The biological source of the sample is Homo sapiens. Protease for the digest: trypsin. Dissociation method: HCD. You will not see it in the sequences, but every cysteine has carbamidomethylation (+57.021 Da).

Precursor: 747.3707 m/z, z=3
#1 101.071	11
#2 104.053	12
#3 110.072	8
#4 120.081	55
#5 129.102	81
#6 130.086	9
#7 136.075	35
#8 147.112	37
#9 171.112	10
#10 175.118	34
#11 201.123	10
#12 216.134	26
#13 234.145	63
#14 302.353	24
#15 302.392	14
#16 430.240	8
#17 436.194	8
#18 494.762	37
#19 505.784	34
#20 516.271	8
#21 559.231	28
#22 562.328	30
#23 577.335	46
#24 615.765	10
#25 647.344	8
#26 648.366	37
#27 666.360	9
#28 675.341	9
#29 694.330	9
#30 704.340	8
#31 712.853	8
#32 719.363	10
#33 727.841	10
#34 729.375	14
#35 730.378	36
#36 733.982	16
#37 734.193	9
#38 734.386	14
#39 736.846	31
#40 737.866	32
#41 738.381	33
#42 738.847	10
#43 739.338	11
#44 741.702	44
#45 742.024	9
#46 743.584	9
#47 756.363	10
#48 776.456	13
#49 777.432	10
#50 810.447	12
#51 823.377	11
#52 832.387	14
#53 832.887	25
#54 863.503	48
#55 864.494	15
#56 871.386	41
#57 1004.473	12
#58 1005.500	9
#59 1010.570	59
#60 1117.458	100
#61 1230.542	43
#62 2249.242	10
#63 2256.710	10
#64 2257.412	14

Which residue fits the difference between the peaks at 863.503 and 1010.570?
The residue mass of phenylalanine (F) is 147.068, which matches the gap of 147.067.

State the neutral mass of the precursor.
2239.090 Da, found by subtracting 1.00728 from the m/z and multiplying the difference by 3.

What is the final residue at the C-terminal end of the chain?
Lysine [K].

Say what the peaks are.
| m/z | ion |
|---|---|
| 147.11 | y1 +K |
| 234.15 | y2 +S |
| 577.34 | y5 +PFV |
| 648.37 | y6 +A |
| 776.46 | y7 +K |
| 863.50 | y8 +S |
| 1010.57 | y9 +F |
| 505.78 | y9++ |
| 562.33 | y10++ +I |
| 430.24 | b4 |
| 756.36 | b7 +PND |
| 871.39 | b8 +D |
| 436.19 | b8++ |
| 1117.46 | b10 +MD |
| 559.23 | b10++ |
| 1230.54 | b11 +I |
| 615.77 | b11++ |
| 832.39 | b15++ |
| 129.10 | y1-H2O |
| 130.09 | y1-NH3 |
| 216.13 | y2-H2O |
| 739.34 | b7-NH3 |
| 823.38 | b15-H2O++ |
| 741.70 | parent-NH3+++ |
| 104.05 | imm(M) |
| 120.08 | imm(F) |
| 832.89 | b15++ isotope |

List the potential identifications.
#1 SSRVPNDDMDIFSKAPFVSK (prob. 99%)